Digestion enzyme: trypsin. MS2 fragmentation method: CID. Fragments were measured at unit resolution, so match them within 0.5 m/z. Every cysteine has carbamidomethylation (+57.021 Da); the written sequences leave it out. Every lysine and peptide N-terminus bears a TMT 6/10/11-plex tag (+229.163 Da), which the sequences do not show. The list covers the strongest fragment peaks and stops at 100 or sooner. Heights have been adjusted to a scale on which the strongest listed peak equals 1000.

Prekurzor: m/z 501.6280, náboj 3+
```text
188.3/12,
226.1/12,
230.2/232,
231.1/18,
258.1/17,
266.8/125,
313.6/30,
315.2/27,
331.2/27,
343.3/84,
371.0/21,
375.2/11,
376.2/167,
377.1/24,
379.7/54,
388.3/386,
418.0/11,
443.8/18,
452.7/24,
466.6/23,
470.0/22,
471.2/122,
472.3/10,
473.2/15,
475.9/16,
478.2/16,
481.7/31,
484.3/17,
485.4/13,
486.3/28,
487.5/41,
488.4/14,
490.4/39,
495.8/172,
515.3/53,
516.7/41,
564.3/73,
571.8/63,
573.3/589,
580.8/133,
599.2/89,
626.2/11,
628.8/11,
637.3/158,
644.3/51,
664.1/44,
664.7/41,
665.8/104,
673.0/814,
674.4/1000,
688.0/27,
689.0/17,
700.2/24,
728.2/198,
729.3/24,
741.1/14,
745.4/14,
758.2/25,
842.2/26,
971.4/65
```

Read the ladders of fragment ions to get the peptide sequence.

Given a precursor m/z of 501.6280 and a charge of 3+, the neutral mass equals 1501.862 Da.

Start at 1.007 (a proton) and follow the b series from the N-terminus:
b1 343.3: +342.3 = L/I with the terminal +229.16
b2 471.2: +127.9 = Q
b3 599.2: +128.0 = Q
b4 728.2: +129.0 = E
b5 842.2: +114.0 = N
b6 971.4: +129.2 = E
From the final b ion to the whole peptide (MH+ minus water): 513.5 = a gap, perhaps K(+229.16) + R

These singly charged ions give only part of the sequence: LQQENE[513.5]. Read L as L or I.

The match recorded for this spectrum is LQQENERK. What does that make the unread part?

Gap 513.5 -> RK(+229.16) (513.359)
Whole peptide: calculated 1501.862 Da, measured 1501.862.

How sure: 99%
Marked peaks:
m/z 376.2: y1
m/z 266.8: y2++
m/z 331.2: y3++
m/z 388.3: y4++
m/z 452.7: y5++
m/z 516.7: y6++
m/z 580.8: y7++
m/z 343.3: b1
m/z 471.2: b2
m/z 599.2: b3
m/z 728.2: b4
m/z 842.2: b5
m/z 971.4: b6
m/z 486.3: b6++
m/z 564.3: b7++
m/z 515.3: y2-NH3
m/z 644.3: y3-NH3
m/z 571.8: y7-H2O++
m/z 315.2: a1
m/z 495.8: precursor-H2O+++
m/z 377.1: y1 13C
m/z 472.3: b2 13C
m/z 729.3: b4 13C